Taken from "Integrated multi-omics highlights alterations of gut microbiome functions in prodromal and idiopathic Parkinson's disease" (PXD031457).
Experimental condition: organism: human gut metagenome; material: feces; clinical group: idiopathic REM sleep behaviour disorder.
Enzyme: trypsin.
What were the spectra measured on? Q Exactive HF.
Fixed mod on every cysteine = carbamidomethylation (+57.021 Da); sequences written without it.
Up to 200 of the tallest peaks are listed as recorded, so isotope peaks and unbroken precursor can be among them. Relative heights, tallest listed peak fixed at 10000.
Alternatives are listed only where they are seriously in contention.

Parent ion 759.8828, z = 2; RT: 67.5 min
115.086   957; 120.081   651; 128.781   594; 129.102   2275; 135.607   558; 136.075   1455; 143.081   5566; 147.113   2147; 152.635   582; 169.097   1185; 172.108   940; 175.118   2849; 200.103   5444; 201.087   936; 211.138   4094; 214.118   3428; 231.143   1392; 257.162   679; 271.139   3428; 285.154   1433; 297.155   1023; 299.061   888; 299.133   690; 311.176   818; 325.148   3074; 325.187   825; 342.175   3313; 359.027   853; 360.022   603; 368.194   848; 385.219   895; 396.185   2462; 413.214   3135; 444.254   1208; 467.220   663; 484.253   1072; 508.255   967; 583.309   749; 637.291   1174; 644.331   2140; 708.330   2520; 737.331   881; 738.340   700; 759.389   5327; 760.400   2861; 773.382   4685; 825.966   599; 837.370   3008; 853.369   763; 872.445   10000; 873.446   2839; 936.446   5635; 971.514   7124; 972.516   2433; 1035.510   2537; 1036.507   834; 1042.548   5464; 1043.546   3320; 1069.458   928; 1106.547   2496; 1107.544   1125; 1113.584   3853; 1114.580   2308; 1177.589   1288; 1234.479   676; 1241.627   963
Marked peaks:
ion	m/z
y(1)	175.12
y(4)	508.26
y(5)	637.29
y(6)	708.33
y(7)	837.37
y(8)	936.45
y(9)	1035.51
y(10)	1106.55
y(11)	1177.59
b(2)	143.08
b(3)	214.12
b(4)	342.18
b(5)	413.21
b(6)	484.25
b(7)	583.31
y(4)-CH4SO	444.25
y(7)-CH4SO	773.38
y(8)-CH4SO	872.45
y(9)-CH4SO	971.51
y(10)-CH4SO	1042.55
y(11)-CH4SO	1113.58
y(12)-H2O(2+)	644.33
b(4)-NH3	325.15
b(5)-NH3	396.19
b(6)-NH3	467.22
a(2)	115.09
a(5)	385.22
internal AQ-CO	172.11
internal AQ	200.10
internal EA	201.09
internal AAQ	271.14
y(8)-CH4SO 13C	873.45
y(9)-CH4SO 13C	972.52
y(9) 13C	1036.51
y(10)-CH4SO 13C	1043.55
y(10) 13C	1107.54
y(11)-CH4SO 13C	1114.58
Match: AAAQAAVVEAESVM(ox)R, confident
Mods: oxidation on M14; Formula: C62H107N19O23S; Calculated monoisotopic mass: 1517.7508 Da; Mass error: +0.2 ppm; Backbone bonds with an ion: 11 of 14; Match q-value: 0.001; Precursor neutral mass: 1517.751 Da; Stretches of unproven order: S12-M14